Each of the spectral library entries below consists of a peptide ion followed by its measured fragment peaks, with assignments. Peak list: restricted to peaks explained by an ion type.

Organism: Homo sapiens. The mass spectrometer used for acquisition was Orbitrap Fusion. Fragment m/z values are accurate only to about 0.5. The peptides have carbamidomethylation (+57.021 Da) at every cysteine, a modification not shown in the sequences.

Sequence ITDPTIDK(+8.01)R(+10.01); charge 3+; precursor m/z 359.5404
167.07: 6 (y1-H2O);
185.14: 40 (y1);
187.12: 12 (a2);
197.11: 6 (b2-H2O);
215.17: 6 (b2);
303.23: 10 (y2-H2O);
321.23: 100 (y2);
374.35: 16 (y6++);
427.22: 6 (b4);
436.23: 12 (y3);
549.37: 17 (y4);
650.36: 36 (y5);
651.33: 8 (y5 M+1);
747.43: 21 (y6);
748.45: 6 (y6 M+1)
Reliability: confident, 99%

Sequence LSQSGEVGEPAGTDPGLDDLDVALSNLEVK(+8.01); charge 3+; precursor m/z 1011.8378
254.12: 34 (y2);
365.20: 20 (y3-H2O);
383.24: 60 (y3);
496.34: 21 (y4);
584.32: 21 (b6-H2O);
602.30: 18 (b6);
610.32: 38 (y5);
697.40: 77 (y6);
698.41: 31 (y6 M+1);
701.35: 19 (b7);
810.45: 65 (y7);
811.46: 38 (y7 M+1);
853.66: 60 (y16++);
869.39: 30 (b9-H2O);
881.49: 100 (y8);
882.47: 55 (y8 M+1);
887.37: 43 (b9);
980.54: 47 (y9);
981.50: 32 (y9 M+1);
1095.52: 71 (y10);
1096.54: 53 (y10 M+1);
1167.41: 32 (y23++);
1208.66: 19 (y11);
1209.65: 17 (y11 M+1);
1323.56: 25 (y12);
1324.55: 22 (y12 M+1);
1438.66: 28 (y13);
1705.81: 23 (y16)
Reliability: confident, 99%

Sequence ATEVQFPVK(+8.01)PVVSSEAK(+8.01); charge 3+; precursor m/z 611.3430
155.03: 48 (y1);
173.05: 33 (b2);
226.09: 31 (y2);
284.04: 31 (b3-H2O);
302.13: 14 (b3);
442.23: 14 (y4);
529.22: 30 (y5 or b5);
544.27: 19 (b10-H2O++);
578.72: 37 (y11++);
628.33: 25 (y6);
652.46: 44 (y12++ or b12++);
707.54: 26 (y13-H2O++);
824.40: 100 (y8);
825.37: 38 (y8 M+1);
830.59: 25 (y15++ or b16-H2O++);
960.48: 31 (y9);
961.50: 14 (y9 M+1);
1156.60: 77 (y11);
1157.58: 40 (y11 M+1);
1303.61: 16 (y12 or b12)
Reliability: confident, 99%